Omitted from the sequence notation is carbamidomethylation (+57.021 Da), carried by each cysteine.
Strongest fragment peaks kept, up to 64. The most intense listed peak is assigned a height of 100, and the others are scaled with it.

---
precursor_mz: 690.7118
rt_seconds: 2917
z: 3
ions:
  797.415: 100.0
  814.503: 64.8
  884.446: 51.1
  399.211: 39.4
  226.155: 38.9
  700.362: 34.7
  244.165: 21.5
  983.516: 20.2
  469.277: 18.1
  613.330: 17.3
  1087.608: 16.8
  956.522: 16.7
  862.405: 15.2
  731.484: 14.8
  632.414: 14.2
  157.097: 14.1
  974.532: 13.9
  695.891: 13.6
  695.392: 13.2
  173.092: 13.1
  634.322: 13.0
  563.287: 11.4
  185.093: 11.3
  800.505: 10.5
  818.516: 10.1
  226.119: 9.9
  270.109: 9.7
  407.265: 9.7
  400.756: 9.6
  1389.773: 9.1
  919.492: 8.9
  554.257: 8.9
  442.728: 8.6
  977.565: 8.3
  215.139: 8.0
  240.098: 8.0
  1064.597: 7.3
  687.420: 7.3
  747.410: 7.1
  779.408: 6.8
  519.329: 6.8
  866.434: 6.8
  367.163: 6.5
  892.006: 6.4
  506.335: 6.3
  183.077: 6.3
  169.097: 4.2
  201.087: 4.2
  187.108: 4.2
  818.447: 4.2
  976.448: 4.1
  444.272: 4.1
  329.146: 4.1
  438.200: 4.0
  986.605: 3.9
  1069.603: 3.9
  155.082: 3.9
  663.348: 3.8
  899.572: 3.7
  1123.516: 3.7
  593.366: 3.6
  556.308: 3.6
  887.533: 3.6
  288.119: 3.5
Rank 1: EASPAPKPPVLVSPSGSPQPK (0.99)
Modified residues: none
Formula: C93H152N24O29
Calculated monoisotopic mass: 2069.1157 Da
Mass error: -1.0 ppm
Intensity explained: 72%
Backbone bonds with an ion: 12 of 20
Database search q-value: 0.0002
Species: Mus musculus
Measured neutral mass: 2069.114 Da
Peak identities:
| m/z | ion |
|---|---|
| 797.415 | y8 |
| 884.446 | y9 |
| 399.211 | y8^2+ |
| 226.155 | y2-H2O |
| 700.362 | y7 |
| 244.165 | y2 |
| 983.516 | y10 |
| 469.277 | y4 |
| 613.330 | y6 |
| 1087.608 | b11 |
| 956.522 | b10-H2O |
| 632.414 | internal PKPPVL |
| 157.097 | internal SP-CO |
| 974.532 | b10 |
| 695.891 | y14^2+ isotope |
| 695.392 | y14^2+ |
| 173.092 | a2 |
| 185.093 | internal SP |
| 226.119 | internal PQ |
| 270.109 | b3-H2O |
| 407.265 | internal PPVL |
| 1389.773 | y14 |
| 554.257 | internal PSGSPQ |
| 442.728 | y9^2+ |
| 779.408 | y8-H2O |
| 519.329 | internal PKPPV |
| 866.434 | y9-H2O |
| 367.163 | b4-H2O |
| 892.006 | y18^2+ |
| 506.335 | internal PPVLV |
| 183.077 | b2-H2O |
| 169.097 | internal PA |
| 201.087 | b2 |
| 187.108 | internal VS |
| 329.146 | internal SPSG |
| 438.200 | b5-H2O |
| 1069.603 | b11-H2O |
| 663.348 | b7-H2O |
| 593.366 | internal PPVLVS |
| 556.308 | y5 |
| 288.119 | b3 |

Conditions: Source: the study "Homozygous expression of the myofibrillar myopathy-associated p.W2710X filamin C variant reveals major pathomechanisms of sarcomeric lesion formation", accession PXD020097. The material is from Mus musculus. Recorded for this sample: material: soleus muscle fiber sarcoplasm, laser-microdissected; extract: tryptic digest. Digest: trypsin. Acquisition instrument: Q Exactive.